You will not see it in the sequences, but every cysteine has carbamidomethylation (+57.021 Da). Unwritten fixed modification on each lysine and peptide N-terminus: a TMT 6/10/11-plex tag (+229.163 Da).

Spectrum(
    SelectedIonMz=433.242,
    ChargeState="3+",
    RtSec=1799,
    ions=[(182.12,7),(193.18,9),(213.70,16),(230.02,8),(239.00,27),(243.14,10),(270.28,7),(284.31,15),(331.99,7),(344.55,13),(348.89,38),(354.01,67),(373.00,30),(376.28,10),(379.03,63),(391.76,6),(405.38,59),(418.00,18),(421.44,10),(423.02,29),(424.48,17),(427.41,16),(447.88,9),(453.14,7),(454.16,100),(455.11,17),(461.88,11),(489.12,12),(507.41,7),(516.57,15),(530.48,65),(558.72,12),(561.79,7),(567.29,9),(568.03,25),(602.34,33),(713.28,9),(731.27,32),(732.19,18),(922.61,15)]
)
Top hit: SHIEIIHGY
Match confidence: 99%
PTMs: only the fixed ones; Formula: C57[13C]4H93N14[15N]O16; Calculated monoisotopic mass: 1296.7029 Da; Matched intensity: 70%; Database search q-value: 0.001; Organism: Mus musculus; Specificity: one end was not made by the enzyme
Labelled peaks: 182.12 -> y(1) | 239.00 -> y(2) | 284.31 -> b(3)^2 | 348.89 -> b(4)^2 | 354.01 -> b(7)^3 | 373.00 -> b(8)^3 | 405.38 -> b(5)^2 | 423.02 -> y(7)^2 | 427.41 -> p-18^3 | 454.16 -> b(2) | 455.11 -> b(2)+i | 461.88 -> b(6)^2 | 489.12 -> y(4) | 530.48 -> b(7)^2 | 558.72 -> b(8)^2 | 567.29 -> b(3) | 602.34 -> y(5) | 713.28 -> y(6)-18 | 731.27 -> y(6) | 732.19 -> y(6)+i | 922.61 -> b(6)

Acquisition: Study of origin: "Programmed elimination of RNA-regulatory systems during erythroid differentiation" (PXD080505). Species listed for the study: Homo sapiens and Mus musculus. Recorded for this sample: material: sorted blood reticulocytes; method: TMT multiplexed, SPS-MS3 with FAIMS; fraction: BPRP fraction 02. enzyme=trypsin. These are CID spectra. Expect fragment mass errors of up to 0.5 m/z.